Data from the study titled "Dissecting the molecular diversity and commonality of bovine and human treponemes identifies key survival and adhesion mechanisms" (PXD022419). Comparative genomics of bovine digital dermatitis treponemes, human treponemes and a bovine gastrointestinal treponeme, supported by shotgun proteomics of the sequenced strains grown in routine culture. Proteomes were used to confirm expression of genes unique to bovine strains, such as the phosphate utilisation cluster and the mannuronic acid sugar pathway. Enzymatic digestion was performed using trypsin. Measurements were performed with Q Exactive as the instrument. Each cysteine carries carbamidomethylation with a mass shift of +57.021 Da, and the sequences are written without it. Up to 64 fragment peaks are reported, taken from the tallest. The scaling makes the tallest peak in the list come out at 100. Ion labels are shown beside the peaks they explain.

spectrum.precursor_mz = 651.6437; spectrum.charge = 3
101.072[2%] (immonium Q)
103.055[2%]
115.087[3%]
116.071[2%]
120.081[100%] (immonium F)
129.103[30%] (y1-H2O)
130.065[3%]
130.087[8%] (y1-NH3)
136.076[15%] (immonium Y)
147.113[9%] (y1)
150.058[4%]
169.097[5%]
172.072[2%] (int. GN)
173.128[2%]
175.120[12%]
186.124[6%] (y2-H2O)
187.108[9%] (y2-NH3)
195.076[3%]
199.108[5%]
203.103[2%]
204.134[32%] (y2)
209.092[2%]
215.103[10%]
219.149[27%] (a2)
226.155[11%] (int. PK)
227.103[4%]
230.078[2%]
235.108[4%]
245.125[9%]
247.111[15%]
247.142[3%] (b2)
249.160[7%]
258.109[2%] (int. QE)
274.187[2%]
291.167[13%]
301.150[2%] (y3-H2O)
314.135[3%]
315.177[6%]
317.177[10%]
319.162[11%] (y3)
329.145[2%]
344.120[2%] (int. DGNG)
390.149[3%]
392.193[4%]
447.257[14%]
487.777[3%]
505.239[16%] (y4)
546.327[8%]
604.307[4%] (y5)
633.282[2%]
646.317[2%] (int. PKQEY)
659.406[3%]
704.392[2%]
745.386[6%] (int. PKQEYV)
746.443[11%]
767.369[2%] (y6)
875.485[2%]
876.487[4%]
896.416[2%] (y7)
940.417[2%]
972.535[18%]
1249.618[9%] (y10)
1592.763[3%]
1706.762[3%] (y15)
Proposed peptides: {"VFDGNGNPKQEYVWDGK": "99%"}
Modified residues: none
Molecular formula: C88H125N23O28
Residues the ladder does not order: V1-F2, D3-N7, P8-Q10
Another precursor seems to contribute: VDNPESLVGVSGK [z=2] - b2 215.103, y3 291.167, b3 329.145, y5 447.257, y6 546.327, y7 659.406, y8 746.443, y9 875.485, y10 972.535